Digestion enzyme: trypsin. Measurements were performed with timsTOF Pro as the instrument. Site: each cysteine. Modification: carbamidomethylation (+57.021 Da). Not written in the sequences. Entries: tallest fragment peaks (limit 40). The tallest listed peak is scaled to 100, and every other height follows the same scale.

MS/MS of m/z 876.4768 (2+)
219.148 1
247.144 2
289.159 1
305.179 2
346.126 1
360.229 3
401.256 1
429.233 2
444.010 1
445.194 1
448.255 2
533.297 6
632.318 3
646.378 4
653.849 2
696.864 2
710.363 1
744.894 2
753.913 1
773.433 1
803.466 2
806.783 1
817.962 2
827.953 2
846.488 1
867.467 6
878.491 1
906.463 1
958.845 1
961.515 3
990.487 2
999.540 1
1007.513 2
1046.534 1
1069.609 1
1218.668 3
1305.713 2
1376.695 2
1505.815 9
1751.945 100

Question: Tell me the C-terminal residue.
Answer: The residue is lysine (K).

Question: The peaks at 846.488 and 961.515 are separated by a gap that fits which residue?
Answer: Measured gap 115.027 versus residue mass 115.027: a match to aspartate (D).

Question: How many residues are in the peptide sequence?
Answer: Its length is 16 residues.

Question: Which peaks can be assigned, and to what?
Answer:
  305.18 y3
  533.30 y5
  646.38 y6
  846.49 y8
  961.52 y9
  1218.67 y11
  1305.71 y12
  696.86 y13^2+
  1505.82 y14
  247.14 b2
  360.23 b3
  906.46 b8
  1007.51 b9
  744.89 y14-17^2+
  773.43 b7-18
  990.49 b9-17
  219.15 a2
  867.47 precursor-18^2+
  1751.95 precursor
  346.13 int EDT
  429.23 int DTVL
  445.19 int EDTV

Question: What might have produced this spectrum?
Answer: VFLSSKEDTVLLDSAK
Probability correct: 0.99

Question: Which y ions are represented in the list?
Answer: y3, y5, y6, y8, y9, y11, y12, y13 and y14.

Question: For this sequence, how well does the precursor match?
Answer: Error +2.1 ppm vs. calculated m/z 876.4749.

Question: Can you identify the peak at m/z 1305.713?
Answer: m/z 1305.713 is due to y12, that is, the last 12 residues (SKEDTVLLDSAK), charge 1+.